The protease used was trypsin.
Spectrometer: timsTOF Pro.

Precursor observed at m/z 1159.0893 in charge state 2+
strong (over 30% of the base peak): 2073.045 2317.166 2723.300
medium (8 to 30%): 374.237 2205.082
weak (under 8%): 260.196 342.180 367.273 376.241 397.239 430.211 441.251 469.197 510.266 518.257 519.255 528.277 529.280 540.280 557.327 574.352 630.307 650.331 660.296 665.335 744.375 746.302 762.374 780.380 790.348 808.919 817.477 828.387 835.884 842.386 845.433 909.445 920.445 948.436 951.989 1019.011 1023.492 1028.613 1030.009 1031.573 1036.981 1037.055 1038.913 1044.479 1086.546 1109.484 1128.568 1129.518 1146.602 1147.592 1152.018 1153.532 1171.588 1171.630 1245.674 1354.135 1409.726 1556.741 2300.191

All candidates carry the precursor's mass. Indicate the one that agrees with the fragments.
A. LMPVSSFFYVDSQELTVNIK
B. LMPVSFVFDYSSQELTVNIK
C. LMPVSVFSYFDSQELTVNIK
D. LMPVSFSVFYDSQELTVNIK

Chosen: A (LMPVSSFFYVDSQELTVNIK). In terms of matched b and y ions, the counts are 13 for A, 8 for B, 10 for C and 11 for D.

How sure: 99%
Fragment assignments:
260.20	y2
342.18	b3
374.24	y3
441.25	b4
510.27	b5-H2O
518.26	int PVSSF
528.28	b5
557.33	y5-NH3
574.35	y5
744.38	b7-H2O
762.37	b7
909.45	b8
1031.57	y9
1128.57	y10-H2O
1146.60	y10
1171.59	b10
1245.67	y11
2073.05	y18
2317.17	p